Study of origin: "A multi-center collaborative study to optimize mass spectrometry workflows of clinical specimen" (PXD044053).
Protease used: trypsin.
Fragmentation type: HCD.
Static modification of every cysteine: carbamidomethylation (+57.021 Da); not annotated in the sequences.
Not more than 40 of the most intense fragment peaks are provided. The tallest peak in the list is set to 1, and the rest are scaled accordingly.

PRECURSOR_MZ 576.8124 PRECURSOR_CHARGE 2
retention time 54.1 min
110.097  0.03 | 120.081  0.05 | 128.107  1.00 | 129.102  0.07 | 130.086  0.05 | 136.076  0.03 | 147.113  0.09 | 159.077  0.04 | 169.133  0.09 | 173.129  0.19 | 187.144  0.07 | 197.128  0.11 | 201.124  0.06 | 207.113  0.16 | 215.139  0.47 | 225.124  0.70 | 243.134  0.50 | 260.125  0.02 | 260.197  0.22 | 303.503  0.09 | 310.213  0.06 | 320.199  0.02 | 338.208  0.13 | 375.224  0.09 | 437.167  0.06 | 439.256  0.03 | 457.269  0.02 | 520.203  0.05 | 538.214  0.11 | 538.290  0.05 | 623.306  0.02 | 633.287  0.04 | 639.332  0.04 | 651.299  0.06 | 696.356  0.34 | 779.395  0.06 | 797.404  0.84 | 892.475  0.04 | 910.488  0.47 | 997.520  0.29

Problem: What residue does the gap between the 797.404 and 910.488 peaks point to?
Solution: Observed 113.084, residue mass 113.084, matched to leucine or isoleucine (L/I).

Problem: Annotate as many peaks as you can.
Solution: a1 128.107; y7 797.404; b2-18 225.124; b2 243.134; a2 215.139; y8 910.488; y6 696.356; y9 997.520; y2 260.197; int(SI-28) 173.129; b3-18 338.208; y3 375.224; y1 147.113; y1-18 129.102; int(SI) 201.124; y7-18 779.395; int(GTYD) 437.167; y4 538.290; y1-17 130.086; y5 639.332; y8-18 892.475; int(TG) 159.077; imm. Y 136.076; b4-18 439.256; int(TGT) 260.125; b4 457.269

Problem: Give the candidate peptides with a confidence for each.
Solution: [+42.0106]-LSITGTYDLK [good, 85%]

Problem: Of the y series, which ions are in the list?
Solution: y1, y2, y3, y4, y5, y6, y7, y8 and y9.

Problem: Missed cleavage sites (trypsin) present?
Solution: No.

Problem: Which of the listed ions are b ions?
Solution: b2 and b4.

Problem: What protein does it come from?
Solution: Alpha-1-antitrypsin (SERPINA1, P01009), residues 315 to 324.